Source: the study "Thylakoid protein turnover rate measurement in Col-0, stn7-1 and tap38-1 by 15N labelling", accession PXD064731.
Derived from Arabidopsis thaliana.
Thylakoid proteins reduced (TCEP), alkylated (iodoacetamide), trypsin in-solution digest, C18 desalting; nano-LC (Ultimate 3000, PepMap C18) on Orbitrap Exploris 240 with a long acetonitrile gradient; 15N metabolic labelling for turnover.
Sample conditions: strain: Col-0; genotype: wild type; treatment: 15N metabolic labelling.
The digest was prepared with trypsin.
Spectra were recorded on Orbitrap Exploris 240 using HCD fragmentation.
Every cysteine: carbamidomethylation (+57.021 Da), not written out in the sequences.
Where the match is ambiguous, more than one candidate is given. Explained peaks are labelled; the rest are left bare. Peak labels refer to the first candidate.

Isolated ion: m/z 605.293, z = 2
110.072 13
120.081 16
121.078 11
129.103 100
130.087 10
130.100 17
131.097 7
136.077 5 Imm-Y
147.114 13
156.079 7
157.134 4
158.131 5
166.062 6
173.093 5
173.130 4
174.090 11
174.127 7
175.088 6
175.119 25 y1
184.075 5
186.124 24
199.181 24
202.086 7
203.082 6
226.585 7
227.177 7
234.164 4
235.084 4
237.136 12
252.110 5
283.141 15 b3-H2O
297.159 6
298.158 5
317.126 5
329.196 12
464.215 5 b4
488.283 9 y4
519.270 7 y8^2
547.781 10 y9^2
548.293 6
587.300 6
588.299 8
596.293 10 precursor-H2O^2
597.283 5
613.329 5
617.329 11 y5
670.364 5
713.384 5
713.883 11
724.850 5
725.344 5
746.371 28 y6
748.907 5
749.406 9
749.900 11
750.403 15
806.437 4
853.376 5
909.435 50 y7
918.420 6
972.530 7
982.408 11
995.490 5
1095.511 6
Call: N[Deamidated]GKYEEALER (confidence 99%)
Modifications: deamidation on N1
Calculated mass: 1208.5673 Da
Explained intensity: 25%
Bond coverage: 7 of 9
Precursor neutral mass: 1208.571 Da